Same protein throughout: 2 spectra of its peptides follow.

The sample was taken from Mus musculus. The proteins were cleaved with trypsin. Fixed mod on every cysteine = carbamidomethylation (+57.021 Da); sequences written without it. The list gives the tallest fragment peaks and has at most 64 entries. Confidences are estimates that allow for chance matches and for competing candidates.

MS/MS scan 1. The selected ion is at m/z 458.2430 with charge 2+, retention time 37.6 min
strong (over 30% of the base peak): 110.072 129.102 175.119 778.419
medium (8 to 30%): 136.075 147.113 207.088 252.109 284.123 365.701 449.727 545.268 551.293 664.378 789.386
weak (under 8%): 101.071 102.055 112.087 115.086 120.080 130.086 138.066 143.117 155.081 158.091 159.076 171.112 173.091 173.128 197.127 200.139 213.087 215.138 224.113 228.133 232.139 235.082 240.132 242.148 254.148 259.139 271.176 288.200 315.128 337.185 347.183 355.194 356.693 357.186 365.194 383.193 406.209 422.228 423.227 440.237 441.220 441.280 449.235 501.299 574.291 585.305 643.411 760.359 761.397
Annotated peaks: 175.119 (y1 +R) | 551.293 (y4 +QFT) | 664.378 (y5 +I) | 778.419 (y6 +N) | 252.109 (b2 +HN) | 365.194 (b3 +I) | 158.091 (y1-NH3) | 259.139 (y2-NH3) | 406.209 (y3-NH3) | 761.397 (y6-NH3) | 235.082 (b2-NH3) | 347.183 (b3-H2O) | 224.113 (a2) | 449.235 (prec-H2O++) | 449.727 (prec-NH3++) | 200.139 (internal-NI-CO) | 228.133 (internal-NI) | 242.148 (internal-IQ) | 101.071 (immonium Q) | 110.072 (immonium H) | 112.087 (immonium R-NH3) | 120.080 (immonium F)
Possible peptides:
- HNIQFTR (0.99)

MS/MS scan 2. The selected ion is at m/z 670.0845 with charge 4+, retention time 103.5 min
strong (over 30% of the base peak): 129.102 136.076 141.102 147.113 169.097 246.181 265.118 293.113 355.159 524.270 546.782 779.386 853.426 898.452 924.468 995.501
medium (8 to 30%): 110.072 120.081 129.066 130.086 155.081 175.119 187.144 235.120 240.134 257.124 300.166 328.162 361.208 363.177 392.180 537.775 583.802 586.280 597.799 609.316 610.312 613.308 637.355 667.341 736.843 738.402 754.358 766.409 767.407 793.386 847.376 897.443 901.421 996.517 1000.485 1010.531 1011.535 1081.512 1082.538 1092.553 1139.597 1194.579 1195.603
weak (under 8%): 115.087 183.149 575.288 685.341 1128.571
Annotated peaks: 147.113 (y1 +K) | 246.181 (y2 +V) | 361.208 (y3 +D) | 524.270 (y4 +Y) | 637.355 (y5 +L) | 738.402 (y6 +T) | 853.426 (y7 +D) | 924.468 (y8 +A) | 995.501 (y9 +A) | 1092.553 (y10 +P) | 546.782 (y10++) | 293.113 (b2 +YE) | 392.180 (b3 +V) | 754.358 (b6 +PHQ) | 901.421 (b7 +F) | 1000.485 (b8 +V) | 1128.571 (b9 +K) | 736.843 (b13++) | 793.386 (b14++ +I) | 129.102 (y1-H2O) | 130.086 (y1-NH3) | 537.775 (y10-H2O++) | 613.308 (b10-H2O++) | 265.118 (a2) | 141.102 (internal-PA-CO) | 169.097 (internal-PA) | 235.120 (internal-PH) | 240.134 (internal-PAA) | 355.159 (internal-PAAD) | 363.177 (internal-PHQ) | 609.316 (internal-PHQFV) | 110.072 (immonium H) | 120.081 (immonium F) | 136.076 (immonium Y)
Possible peptides:
- YEVPHQFVKDGN[Deamidated]GIPAADTLYDVK (0.90)

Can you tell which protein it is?
Sucrase-isomaltase, intestinal (Sis, F8VQM5).